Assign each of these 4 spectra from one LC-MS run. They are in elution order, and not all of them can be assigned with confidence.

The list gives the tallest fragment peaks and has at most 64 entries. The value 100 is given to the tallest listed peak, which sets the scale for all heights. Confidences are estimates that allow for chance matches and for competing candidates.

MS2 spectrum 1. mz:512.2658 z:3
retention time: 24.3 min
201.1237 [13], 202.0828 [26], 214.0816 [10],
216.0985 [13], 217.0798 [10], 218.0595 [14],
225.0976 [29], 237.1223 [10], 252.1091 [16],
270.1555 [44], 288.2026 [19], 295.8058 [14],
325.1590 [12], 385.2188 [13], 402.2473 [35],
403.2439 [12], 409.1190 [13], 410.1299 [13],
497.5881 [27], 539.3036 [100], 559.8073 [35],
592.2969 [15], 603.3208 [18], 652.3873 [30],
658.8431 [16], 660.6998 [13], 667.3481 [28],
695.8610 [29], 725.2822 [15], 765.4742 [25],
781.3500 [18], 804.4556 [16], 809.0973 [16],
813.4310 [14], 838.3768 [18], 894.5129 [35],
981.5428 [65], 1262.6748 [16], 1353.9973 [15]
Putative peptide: no peptide assigned

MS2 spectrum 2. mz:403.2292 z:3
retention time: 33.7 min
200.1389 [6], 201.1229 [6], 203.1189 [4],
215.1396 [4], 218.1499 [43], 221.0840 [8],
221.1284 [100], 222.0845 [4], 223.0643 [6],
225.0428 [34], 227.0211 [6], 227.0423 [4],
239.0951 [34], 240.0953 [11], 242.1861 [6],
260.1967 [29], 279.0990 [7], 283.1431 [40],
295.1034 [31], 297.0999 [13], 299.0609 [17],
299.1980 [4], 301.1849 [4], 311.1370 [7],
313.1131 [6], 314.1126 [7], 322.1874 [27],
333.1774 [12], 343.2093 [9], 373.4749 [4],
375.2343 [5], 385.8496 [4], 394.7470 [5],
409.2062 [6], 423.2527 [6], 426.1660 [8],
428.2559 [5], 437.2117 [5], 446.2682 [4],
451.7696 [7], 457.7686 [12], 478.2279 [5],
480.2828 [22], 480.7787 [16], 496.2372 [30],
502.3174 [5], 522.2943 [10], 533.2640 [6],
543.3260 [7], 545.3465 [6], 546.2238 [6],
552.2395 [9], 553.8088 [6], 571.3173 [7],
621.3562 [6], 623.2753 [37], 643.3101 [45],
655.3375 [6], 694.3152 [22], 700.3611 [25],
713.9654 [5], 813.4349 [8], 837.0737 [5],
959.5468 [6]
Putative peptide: TFGGGTK(cam)LEIK
Assignment confidence: 40%
Close rivals: TFGGGTKLE(cam)IK, probability 30%
Positional isomers that this scan does not fully resolve.
Fragment matches for the first candidate: y2 260.20, y4 502.32, y6²⁺ 394.75, y7²⁺ 423.25, y8²⁺ 451.77, y9 959.55, y9²⁺ 480.28, y10²⁺ 553.81, y2-H2O 242.19, a2 221.13

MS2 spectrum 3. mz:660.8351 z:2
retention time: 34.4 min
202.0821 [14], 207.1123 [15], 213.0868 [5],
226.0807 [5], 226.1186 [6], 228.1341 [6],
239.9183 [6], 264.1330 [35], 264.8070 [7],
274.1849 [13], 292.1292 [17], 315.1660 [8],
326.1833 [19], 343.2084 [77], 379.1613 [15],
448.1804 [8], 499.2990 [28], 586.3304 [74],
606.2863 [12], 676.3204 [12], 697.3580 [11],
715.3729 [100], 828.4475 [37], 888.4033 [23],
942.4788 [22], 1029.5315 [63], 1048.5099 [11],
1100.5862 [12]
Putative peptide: (cam)-YASNLESGVPAR
Assignment confidence: 70%
Fragment matches: y3 343.21, y5 499.30, y6 586.33, y7 715.37, y10 1029.53, b2 292.13, b3 379.16, b5 606.29, y3-NH3 326.18, y7-H2O 697.36, a2 264.13, internal SN 202.08, internal NL 228.13, internal SNL 315.17

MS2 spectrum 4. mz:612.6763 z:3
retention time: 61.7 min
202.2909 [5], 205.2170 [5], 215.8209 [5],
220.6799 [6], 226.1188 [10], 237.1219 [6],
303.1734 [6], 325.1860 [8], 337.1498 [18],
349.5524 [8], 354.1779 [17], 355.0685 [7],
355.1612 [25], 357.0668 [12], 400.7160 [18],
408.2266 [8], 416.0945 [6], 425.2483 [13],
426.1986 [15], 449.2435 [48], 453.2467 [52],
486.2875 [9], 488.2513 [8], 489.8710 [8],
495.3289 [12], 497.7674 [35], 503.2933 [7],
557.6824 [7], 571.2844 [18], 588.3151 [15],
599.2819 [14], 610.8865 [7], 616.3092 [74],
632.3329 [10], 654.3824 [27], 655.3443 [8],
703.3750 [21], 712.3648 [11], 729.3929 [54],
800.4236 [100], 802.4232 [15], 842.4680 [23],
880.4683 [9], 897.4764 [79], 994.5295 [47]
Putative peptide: (cam)-APQVYILPPPAEQLSR
Assignment confidence: 70%
Fragment matches: y4 503.29, y5 632.33, y6 703.38, y7 800.42, y7²⁺ 400.72, y8 897.48, y8²⁺ 449.24, y9 994.53, y9²⁺ 497.77, b2 226.12, b3 354.18, b4 453.25, b5 616.31, b6 729.39, b7 842.47, b3-NH3 337.15, b5-NH3 599.28, b6-NH3 712.36, a4 425.25, a5 588.32, internal PQV 325.19, internal PAEQ 426.20, internal PQVY 488.25

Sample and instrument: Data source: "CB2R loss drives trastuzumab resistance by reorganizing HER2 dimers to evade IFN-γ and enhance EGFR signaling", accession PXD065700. Organism(s): Homo sapiens. The sample: strain: HEK293T; material: cells; genotype: wild type. Protease: trypsin. Fragmentation: HCD; instrument: Q Exactive.